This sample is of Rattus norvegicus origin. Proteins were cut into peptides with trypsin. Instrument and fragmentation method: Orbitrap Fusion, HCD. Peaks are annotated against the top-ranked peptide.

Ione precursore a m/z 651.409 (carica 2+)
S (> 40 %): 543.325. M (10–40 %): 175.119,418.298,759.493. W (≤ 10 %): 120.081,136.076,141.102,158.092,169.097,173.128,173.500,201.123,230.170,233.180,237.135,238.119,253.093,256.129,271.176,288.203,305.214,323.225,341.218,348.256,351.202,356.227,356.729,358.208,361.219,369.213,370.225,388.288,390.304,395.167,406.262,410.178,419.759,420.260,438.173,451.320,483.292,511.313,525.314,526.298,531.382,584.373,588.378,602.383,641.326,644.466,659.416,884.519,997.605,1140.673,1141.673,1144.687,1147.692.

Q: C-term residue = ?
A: Residue: arginine (R).

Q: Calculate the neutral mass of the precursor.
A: 1300.803 Da, obtained as 2 × (m/z − 1.00728).

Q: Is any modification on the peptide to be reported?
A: Yep: a TMTpro tag on the N-terminus.

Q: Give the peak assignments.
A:
| m/z | ion |
|---|---|
| 141.102 | int PA-CO |
| 158.092 | y1-NH3 |
| 169.097 | int PA |
| 173.128 | int SI-CO |
| 175.119 | y1 |
| 201.123 | int SI |
| 238.119 | int PAS-H2O |
| 256.129 | int PAS |
| 271.176 | y2-NH3 |
| 288.203 | y2 |
| 305.214 | whole tag |
| 358.208 | y3-NH3 |
| 369.213 | int PASI |
| 390.304 | a1 |
| 418.298 | b1 |
| 525.314 | y5-H2O |
| 526.298 | y5-NH3 |
| 531.382 | b2 |
| 543.325 | y5 |
| 641.326 | y6-NH3 |
| 644.466 | b3 |
| 759.493 | b4 |
| 884.519 | y8 |

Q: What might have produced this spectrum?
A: [+304.2071]-LLIDPASIR - 0.99

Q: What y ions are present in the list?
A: y1, y2, y5 and y8.

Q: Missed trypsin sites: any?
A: No site was missed.

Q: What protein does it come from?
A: Isoleucine--tRNA ligase, cytoplasmic (Iars1, F1LS86), residues 786 to 794.

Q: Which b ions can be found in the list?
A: b1, b2, b3 and b4.